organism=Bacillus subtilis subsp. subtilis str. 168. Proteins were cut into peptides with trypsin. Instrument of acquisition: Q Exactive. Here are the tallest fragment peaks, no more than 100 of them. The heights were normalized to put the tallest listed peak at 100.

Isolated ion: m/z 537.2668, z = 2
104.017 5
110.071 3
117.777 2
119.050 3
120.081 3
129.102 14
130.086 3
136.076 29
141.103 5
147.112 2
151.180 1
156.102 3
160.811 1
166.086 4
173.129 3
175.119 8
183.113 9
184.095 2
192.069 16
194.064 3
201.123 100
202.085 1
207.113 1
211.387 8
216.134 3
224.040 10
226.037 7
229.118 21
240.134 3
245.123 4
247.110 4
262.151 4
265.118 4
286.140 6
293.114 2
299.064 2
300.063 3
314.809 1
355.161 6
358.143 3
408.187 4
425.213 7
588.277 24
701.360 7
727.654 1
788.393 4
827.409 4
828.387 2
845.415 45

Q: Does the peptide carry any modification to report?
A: No, none to report.

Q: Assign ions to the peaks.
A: y1 +R 175.119, y2 +S 262.151, y3 +Y 425.213, y4 +Y 588.277, y5 +I 701.360, y6 +S 788.393, y7 +G 845.415, b2 +DL 229.118, b3 +G 286.140, y2-17 245.123, y3-17 408.187, y7-18 827.409, y7-17 828.387, b4-18 355.161, a2 201.123, Y immonium 136.076

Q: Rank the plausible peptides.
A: DLGSIYYSR
Confidence: confident, 99%
Alternatives: none found

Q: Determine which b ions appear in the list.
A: b2 and b3.

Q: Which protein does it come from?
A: Uncharacterized protein YqaP (yqaP, P45913), residues 60 to 68.

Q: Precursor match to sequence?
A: We calculate m/z 537.2667, so the error is +0.1 ppm.